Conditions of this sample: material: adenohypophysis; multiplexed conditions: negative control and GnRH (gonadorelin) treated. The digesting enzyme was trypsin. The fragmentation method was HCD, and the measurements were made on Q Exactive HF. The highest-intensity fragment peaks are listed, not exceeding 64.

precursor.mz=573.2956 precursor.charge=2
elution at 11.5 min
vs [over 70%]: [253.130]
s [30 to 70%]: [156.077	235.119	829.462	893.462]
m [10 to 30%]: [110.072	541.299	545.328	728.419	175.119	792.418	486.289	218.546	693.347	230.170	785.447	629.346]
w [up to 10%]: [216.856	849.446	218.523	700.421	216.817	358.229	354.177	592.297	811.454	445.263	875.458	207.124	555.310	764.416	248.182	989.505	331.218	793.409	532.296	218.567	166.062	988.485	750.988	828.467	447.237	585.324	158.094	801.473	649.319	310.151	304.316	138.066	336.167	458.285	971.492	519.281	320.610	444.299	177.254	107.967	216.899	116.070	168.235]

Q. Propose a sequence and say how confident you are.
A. [TMT6plex]-TGGM[Oxidation]TVTPH [99%]

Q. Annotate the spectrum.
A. {"110.072": "immonium H", "138.066": "y1-H2O", "156.077": "y1", "230.170": "whole tag", "235.119": "y2-H2O", "253.130": "y2", "331.218": "b1", "336.167": "y3-H2O", "354.177": "y3", "445.263": "b3", "541.299": "precursor-CH4SO 2+", "592.297": "b4", "629.346": "b5-CH4SO", "693.347": "b5", "728.419": "b6-CH4SO", "764.416": "a6", "792.418": "b6", "829.462": "b7-CH4SO", "875.458": "b7-H2O", "893.462": "b7"}

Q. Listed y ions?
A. y1, y2 and y3.

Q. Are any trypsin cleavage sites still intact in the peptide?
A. Missed cleavages: none.

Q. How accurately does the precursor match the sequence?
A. The calculated m/z is 573.2948, so the error is +1.5 ppm.